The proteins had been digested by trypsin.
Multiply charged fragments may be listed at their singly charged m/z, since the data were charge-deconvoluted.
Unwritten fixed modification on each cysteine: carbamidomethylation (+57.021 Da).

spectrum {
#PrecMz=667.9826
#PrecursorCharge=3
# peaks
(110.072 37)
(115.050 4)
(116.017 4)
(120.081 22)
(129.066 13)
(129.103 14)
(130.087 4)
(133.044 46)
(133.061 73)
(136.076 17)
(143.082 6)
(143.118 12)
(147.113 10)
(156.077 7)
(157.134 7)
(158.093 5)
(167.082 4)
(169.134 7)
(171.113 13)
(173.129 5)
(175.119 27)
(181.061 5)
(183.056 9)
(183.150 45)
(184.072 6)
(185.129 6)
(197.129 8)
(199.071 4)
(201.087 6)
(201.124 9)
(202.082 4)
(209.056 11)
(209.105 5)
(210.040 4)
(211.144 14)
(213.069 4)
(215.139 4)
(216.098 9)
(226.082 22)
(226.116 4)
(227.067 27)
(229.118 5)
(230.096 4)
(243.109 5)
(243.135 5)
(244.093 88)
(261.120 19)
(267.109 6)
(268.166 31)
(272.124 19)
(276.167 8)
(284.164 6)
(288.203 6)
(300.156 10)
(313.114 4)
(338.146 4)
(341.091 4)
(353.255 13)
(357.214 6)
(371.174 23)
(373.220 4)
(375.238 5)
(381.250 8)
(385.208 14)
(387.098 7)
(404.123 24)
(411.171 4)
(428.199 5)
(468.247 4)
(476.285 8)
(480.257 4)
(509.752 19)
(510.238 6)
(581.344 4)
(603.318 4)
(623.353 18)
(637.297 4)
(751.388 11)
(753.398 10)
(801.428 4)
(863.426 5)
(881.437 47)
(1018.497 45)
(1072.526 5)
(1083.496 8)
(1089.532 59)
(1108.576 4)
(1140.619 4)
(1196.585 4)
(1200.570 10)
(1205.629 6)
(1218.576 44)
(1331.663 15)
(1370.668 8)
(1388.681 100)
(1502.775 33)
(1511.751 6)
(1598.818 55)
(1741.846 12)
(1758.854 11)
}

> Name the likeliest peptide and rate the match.
DQCPIGLEAHEEFTVTR
How sure: 0.99
Next best: none found

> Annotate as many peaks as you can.
175.119 y1 | 276.167 y2 | 375.238 y3 | 476.285 y4 | 623.353 y5 | 881.437 y7 | 1018.497 y8 | 509.752 y8++ | 1089.532 y9 | 1218.576 y10 | 1331.663 y11 | 1388.681 y12 | 751.388 y13++ | 1598.818 y14 | 1758.854 y15 | 244.093 b2 | 404.123 b3 | 158.093 y1-NH3 | 863.426 y7-H2O | 1200.570 y10-H2O | 1370.668 y12-H2O | 226.082 b2-H2O | 227.067 b2-NH3 | 387.098 b3-NH3 | 216.098 a2 | 143.118 internal-IG-CO | 171.113 internal-IG | 173.129 internal-TV-CO | 183.150 internal-PI-CO | 201.087 internal-EA | 201.124 internal-TV | 209.105 internal-AH | 211.144 internal-PI | 215.139 internal-LE-CO | 243.135 internal-LE | 267.109 internal-HE | 268.166 internal-PIG | 300.156 internal-GLE | 338.146 internal-EAH | 371.174 internal-CPI | 381.250 internal-PIGL | 428.199 internal-CPIG | 110.072 imm. H | 120.081 imm. F | 133.044 imm. C(cam)

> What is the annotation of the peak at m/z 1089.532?
The peak at m/z 1089.532 is assigned to y9, which represents the last 9 residues (AHEEFTVTR), charge 1+.

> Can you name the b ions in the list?
b2 and b3.

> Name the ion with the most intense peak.
The peak at m/z 1388.681 is the ion y12, which here means the last 12 residues (GLEAHEEFTVTR), charge 1+.